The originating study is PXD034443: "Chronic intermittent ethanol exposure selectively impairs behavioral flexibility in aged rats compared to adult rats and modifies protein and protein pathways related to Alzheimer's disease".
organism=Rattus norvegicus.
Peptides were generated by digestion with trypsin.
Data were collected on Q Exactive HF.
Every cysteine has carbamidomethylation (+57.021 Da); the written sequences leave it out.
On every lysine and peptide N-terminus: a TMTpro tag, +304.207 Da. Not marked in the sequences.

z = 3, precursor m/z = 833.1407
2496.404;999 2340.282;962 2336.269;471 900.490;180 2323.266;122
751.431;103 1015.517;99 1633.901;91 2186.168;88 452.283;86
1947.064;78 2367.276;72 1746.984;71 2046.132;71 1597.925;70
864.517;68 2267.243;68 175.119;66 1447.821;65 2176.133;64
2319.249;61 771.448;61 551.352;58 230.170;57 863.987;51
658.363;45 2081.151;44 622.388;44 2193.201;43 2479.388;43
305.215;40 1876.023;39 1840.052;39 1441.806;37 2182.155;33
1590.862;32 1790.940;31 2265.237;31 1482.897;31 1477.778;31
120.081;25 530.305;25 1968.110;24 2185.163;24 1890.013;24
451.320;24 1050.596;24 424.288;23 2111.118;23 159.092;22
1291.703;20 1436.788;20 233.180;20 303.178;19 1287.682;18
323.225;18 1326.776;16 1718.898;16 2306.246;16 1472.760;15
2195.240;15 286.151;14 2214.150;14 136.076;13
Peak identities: 175.119 y1, 303.178 y2, 530.305 y4, 658.363 y5, 771.448 y6, 900.490 y7, 1015.517 y8, 1447.821 y9, 1633.901 y10, 1746.984 y11, 1876.023 y12, 1947.064 y13, 2046.132 y14, 452.283 b1, 551.352 b2, 622.388 b3, 751.431 b4, 864.517 b5, 1050.596 b6, 1482.897 b7, 1597.925 b8, 863.987 b9++, 1840.052 b10, 1968.110 b11, 2195.240 b13, 286.151 y2-NH3, 424.288 a1, 120.081 imm. F, 159.092 imm. W, 305.215 intact tag
Sequence: FVAELWKDEIQNIQR (confident)
Mods: only the fixed ones
Precursor mass error: +0.7 ppm
Intensity explained: 32%
Bonds covered: 13 of 14
Precursor neutral mass: 2496.400 Da
Residues the ladder does not order: N12-I13